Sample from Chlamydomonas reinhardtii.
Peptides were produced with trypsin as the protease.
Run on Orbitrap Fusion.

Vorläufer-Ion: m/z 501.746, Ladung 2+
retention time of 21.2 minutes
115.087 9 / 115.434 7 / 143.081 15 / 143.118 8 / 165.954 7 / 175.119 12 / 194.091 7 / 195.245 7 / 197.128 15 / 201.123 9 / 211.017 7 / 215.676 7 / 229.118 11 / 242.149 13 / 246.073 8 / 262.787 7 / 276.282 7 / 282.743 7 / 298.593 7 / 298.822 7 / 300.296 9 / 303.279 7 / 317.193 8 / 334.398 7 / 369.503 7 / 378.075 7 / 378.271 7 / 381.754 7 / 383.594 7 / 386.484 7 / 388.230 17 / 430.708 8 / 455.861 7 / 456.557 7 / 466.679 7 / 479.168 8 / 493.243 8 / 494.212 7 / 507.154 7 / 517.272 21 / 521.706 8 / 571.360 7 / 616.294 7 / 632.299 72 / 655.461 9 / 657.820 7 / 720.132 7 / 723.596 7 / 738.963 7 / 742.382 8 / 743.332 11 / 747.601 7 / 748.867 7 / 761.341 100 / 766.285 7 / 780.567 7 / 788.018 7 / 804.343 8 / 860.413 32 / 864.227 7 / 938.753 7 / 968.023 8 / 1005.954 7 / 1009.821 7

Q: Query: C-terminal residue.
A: Arginine [R].

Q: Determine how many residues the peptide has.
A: A total of 10 residues.

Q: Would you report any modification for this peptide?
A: No, nothing to report.

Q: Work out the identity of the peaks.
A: 115.087 = a2; 143.081 = b2; 175.119 = y1; 201.123 = internal VE-CO; 229.118 = internal VE; 242.149 = b3; 317.193 = y3; 388.230 = y4; 430.708 = y8++; 517.272 = y5; 632.299 = y6; 743.332 = y7-H2O; 761.341 = y7; 860.413 = y8

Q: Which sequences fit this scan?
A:
1. AAVEDEAAAR (confidence 0.99)

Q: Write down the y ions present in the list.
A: y1, y3, y4, y5, y6, y7 and y8.

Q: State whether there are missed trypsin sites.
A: None were missed.

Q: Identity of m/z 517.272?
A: Peak at m/z 517.272, assigned y5: the last 5 residues (EAAAR), charge 1+.

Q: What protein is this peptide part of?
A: Uncharacterized protein (CHLRE_16g684650v5, A8IS88), residues 326 to 335.